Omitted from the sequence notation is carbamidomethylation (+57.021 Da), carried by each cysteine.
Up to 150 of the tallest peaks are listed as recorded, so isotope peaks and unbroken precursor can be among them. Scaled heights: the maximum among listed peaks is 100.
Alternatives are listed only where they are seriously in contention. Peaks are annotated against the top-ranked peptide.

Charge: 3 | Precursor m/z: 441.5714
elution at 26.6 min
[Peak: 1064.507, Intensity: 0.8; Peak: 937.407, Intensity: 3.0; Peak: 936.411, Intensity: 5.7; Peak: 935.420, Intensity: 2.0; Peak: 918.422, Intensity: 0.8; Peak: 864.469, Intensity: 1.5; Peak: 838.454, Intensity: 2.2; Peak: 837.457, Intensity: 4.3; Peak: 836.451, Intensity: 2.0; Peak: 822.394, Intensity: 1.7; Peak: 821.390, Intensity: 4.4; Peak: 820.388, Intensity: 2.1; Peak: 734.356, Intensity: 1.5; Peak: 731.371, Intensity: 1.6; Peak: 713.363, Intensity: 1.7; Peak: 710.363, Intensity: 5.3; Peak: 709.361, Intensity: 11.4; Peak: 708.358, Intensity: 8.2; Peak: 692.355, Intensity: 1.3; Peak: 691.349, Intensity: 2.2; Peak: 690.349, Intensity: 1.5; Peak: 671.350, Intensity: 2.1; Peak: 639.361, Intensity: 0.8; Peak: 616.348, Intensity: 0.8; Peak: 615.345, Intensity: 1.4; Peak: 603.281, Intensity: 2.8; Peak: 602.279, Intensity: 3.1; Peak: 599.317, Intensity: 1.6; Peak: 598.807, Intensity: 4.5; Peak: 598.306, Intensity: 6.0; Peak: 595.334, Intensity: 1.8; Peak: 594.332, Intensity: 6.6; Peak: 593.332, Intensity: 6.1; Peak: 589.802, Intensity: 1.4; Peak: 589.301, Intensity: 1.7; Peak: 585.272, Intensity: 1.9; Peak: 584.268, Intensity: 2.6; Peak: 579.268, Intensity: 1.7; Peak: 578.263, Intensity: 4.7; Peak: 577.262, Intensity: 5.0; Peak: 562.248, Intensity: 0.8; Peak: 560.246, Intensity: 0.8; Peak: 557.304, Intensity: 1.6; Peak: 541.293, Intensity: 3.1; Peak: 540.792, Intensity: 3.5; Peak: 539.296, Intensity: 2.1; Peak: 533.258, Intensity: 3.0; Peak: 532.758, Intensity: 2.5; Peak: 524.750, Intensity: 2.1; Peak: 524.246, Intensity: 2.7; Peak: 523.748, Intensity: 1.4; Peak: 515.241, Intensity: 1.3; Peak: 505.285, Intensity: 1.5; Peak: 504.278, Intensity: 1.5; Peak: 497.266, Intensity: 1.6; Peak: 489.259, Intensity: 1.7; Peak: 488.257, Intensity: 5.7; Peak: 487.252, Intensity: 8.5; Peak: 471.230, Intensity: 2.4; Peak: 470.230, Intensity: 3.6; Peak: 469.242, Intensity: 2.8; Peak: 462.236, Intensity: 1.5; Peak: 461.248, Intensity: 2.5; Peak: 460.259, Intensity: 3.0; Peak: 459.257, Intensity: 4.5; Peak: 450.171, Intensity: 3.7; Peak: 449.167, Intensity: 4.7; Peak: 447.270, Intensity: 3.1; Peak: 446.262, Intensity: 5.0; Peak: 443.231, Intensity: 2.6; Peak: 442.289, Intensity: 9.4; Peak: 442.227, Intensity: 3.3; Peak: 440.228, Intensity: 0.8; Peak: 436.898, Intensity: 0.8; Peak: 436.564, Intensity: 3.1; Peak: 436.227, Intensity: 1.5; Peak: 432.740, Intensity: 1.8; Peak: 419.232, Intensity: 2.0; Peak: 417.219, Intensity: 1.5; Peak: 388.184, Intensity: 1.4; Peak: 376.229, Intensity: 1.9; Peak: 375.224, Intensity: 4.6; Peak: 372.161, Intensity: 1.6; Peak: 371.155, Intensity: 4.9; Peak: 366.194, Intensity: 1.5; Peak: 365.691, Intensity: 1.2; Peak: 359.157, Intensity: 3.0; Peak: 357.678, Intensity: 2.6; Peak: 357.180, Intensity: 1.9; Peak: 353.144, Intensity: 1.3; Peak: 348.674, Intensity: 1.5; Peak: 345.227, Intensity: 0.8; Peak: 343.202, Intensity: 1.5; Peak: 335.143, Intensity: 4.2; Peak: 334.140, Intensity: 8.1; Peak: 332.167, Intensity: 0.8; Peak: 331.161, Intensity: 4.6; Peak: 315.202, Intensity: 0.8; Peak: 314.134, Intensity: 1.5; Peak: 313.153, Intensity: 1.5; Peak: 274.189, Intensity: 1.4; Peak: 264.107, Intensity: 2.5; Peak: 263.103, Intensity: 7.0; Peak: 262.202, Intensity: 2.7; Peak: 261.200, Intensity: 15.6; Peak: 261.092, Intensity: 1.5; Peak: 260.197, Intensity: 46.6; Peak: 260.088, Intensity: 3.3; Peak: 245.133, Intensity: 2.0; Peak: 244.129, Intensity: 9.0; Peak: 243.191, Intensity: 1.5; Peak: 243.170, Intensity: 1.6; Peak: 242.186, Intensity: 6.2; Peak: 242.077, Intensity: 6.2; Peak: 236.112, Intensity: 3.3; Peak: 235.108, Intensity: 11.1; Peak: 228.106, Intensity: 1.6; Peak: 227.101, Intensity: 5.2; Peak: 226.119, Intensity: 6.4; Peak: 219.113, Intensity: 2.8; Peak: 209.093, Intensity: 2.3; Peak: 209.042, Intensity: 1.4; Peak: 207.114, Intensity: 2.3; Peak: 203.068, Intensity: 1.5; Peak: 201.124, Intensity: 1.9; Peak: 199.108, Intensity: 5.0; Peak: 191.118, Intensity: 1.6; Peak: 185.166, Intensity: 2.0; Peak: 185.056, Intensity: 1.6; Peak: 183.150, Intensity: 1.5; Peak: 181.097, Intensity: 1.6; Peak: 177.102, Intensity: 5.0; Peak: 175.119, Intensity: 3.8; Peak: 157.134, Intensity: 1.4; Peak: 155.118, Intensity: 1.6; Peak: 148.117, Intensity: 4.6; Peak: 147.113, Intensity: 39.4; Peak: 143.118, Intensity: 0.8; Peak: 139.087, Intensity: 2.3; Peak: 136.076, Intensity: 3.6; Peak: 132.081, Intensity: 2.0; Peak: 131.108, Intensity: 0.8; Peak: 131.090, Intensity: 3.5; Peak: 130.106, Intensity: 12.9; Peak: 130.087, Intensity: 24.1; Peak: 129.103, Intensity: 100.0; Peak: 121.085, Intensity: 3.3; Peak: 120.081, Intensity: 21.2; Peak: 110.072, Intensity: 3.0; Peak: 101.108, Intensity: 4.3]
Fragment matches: 129.103 (y1-H2O); 260.197 (y2); 147.113 (y1); 130.087 (y1-NH3); 120.081 (imm F); 261.200 (y2 M+1); 130.106 (y1-H2O M+1); 235.108 (int. DF-CO); 244.129 (b2); 487.252 (b5); 708.358 (y6); 334.140 (int. DFA); 263.103 (int. DF); 226.119 (b2-H2O); 242.077 (int. DSG-H2O); 242.186 (y2-H2O); 593.332 (y5); 488.257 (b5 M+1); 227.101 (b2-NH3); 446.262 (y4); 371.155 (b4-NH3); 449.167 (int. DFAD); 375.224 (y3); 148.117 (y1 M+1); 331.161 (b3); 459.257 (y8-H2O++); 101.108 (a1); 335.143 (int. DFA M+1); 470.230 (b5-NH3); 131.090 (y1-NH3 M+1); 121.085 (imm F M+1); 236.112 (int. DF-CO M+1); 260.088 (int. DSG); 447.270 (y4 M+1); 359.157 (int. DSGV); 469.242 (b5-H2O); 219.113 (int. FA); 262.202 (y2 M+2); 264.107 (int. DF M+1); 471.230 (b5-NH3 M+1); 245.133 (b2 M+1); 836.451 (y7); 357.180 (b7-NH3++); 376.229 (y3 M+1); 489.259 (b5 M+2); 185.056 (int. DS-H2O); 243.170 (y2-NH3); 372.161 (b4-NH3 M+1); 228.106 (b2-NH3 M+1); 191.118 (int. FA-CO); 243.191 (y2-H2O M+1); 314.134 (b3-NH3); 313.153 (b3-H2O); 690.349 (y6-H2O); 203.068 (int. DS); 462.236 (int. KDFA); 388.184 (b4); 615.345 (b6); 523.748 (b10-NH3++); 365.691 (b7++); 616.348 (b6 M+1); 332.167 (b3 M+1); 131.108 (y1-H2O M+2)
Best hit: KDSGVKDFADLK, probability 99%
PTMs: none
Calculated mass: 1321.6878 Da
Intensity explained: 68%
Backbone bonds with an ion: 10 of 11
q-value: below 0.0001
Stretches of unproven order: K1-D2

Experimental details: The material is from Burkholderia sp. H5.7(2011). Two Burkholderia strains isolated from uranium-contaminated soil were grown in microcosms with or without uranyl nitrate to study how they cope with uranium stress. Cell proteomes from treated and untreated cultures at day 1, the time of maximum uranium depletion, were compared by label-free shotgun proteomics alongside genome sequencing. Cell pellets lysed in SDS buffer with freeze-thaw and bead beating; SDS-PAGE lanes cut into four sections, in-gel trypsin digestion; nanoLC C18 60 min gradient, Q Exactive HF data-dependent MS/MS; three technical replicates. The sample was digested using trypsin.